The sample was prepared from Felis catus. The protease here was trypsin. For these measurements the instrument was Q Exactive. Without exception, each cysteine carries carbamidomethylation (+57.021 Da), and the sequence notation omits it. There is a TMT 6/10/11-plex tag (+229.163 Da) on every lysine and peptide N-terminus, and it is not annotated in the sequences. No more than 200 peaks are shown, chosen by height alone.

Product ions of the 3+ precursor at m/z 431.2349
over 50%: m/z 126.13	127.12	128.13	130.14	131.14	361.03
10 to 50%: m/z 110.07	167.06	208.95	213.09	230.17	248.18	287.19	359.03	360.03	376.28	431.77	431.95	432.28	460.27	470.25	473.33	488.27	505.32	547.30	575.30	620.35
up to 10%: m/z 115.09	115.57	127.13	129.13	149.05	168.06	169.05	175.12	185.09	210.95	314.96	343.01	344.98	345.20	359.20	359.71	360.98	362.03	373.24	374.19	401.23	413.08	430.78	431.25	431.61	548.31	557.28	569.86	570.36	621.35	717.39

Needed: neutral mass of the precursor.
Applying (m/z − 1.00728) × 3 yields 1290.683 Da.

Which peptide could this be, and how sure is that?
GNSSPDEK
Estimated confidence: 99%

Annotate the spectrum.
126.13 tag reporter, 127.12 tag reporter, 127.13 tag reporter, 128.13 tag reporter, 129.13 tag reporter, 130.14 tag reporter, 131.14 tag reporter, 230.17 intact tag, 287.19 b1, 359.20 y4++, 359.71 y4++ isotope, 373.24 a2, 376.28 y1, 401.23 b2, 460.27 a3, 470.25 b3-H2O, 488.27 b3, 505.32 y2, 547.30 a4, 557.28 b4-H2O, 575.30 b4, 620.35 y3, 621.35 y3 isotope, 717.39 y4

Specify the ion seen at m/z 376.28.
The signal at m/z 376.28 corresponds to y1, namely the last residue (K), charge 1+.

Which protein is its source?
Complement component C6 (C6, A0ABI7YTL9), residues 459 to 466.

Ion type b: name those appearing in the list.
b1, b2, b3 and b4.

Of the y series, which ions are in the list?
y1, y2, y3 and y4.